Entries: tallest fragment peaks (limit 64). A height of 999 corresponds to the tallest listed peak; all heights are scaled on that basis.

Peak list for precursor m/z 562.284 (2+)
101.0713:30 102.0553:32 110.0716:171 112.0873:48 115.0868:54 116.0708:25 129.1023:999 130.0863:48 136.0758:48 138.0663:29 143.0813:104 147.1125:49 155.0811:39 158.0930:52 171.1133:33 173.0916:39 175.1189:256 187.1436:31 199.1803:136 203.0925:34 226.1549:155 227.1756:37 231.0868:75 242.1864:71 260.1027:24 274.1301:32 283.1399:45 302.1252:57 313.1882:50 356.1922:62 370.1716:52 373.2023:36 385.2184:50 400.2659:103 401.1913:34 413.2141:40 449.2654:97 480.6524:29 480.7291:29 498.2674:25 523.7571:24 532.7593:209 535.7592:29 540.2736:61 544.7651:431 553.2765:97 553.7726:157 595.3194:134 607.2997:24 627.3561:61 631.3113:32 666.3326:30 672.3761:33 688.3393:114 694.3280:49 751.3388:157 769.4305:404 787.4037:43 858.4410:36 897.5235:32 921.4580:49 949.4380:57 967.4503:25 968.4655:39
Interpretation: HQAVGGGSAPSR
ID confidence: almost certain
Next best: none in contention
PTMs: none | Monoisotopic mass: 1122.5530 Da | Cleavages seen: 7 of 11 | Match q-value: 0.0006 | Protein: Sodium channel protein 60E (NaCP60E, Q9W0Y8) | Species: Drosophila melanogaster
Annotated peaks: 101.0713 is imm. Q, 110.0716 is imm. H, 112.0873 is imm. R-NH3, 158.0930 is y(1)-NH3+, 175.1189 is y(1)+, 413.2141 is y(4)-NH3+, 553.2765 is parent-H2O++, 553.7726 is parent-NH3++, 607.2997 is b(7)+, 631.3113 is y(7)+, 666.3326 is a(8)+, 688.3393 is y(8)+, 694.3280 is b(8)+, 787.4037 is y(9)+, 858.4410 is y(10)+, 921.4580 is a(11)+, 949.4380 is b(11)+

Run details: Organism of origin: Drosophila melanogaster. Digestion protease: trypsin. Precursors were fragmented using HCD; instrument: Q Exactive.